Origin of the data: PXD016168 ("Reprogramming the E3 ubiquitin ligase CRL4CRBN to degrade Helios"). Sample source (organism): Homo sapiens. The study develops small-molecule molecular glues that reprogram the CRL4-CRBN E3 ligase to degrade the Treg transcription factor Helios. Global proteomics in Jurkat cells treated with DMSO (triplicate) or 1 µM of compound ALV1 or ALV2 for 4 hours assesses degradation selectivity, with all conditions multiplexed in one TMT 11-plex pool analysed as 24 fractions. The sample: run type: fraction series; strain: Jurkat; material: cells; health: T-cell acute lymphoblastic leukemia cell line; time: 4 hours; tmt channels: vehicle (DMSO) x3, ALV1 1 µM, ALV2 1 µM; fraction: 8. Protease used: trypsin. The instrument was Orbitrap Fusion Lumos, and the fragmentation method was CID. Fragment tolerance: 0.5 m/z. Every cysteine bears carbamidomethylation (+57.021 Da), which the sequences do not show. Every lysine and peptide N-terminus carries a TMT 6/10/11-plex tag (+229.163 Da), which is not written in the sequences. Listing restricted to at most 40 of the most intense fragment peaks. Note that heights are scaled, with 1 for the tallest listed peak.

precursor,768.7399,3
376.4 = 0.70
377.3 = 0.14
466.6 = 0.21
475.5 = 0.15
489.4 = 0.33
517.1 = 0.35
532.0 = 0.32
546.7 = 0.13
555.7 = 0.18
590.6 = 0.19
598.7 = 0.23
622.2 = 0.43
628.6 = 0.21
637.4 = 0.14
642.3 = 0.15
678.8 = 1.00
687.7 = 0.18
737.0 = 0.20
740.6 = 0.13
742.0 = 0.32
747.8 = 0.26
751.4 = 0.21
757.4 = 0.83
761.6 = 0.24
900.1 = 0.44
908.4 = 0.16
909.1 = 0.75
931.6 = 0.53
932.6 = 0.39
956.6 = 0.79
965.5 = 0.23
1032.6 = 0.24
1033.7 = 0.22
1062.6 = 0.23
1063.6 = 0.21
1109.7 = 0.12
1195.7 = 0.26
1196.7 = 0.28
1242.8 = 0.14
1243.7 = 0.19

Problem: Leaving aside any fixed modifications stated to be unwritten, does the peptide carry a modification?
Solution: Reportable modification: yes; oxidation on M12.

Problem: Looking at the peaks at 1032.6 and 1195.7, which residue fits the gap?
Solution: Peak-to-peak difference 163.1; matches tyrosine (Y), residue mass 163.1.

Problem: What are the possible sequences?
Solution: ISPTFADAYSNM(ox)GNTLK, 99%

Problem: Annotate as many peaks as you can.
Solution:
376.4  y1
489.4  y2
590.6  y3
761.6  y5
1109.7  y8
555.7  y8 2+
1032.6  b8
517.1  b8 2+
1195.7  b9
598.7  b9 2+
642.3  b10 2+
628.6  b4 or y9-NH3 2+
908.4  b15 2+ or y6
377.3  y1 isotope

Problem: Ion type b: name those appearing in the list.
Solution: b8, b9 and b10.

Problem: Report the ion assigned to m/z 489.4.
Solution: m/z 489.4 is y2: the last 2 residues (LK), charge 1+.

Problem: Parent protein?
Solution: UDP-N-acetylglucosamine--peptide N-acetylglucosaminyltransferase 110 kDa subunit (OGT, O15294), residues 390 to 406.

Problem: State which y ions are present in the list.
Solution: y1, y2, y3, y5 and y8.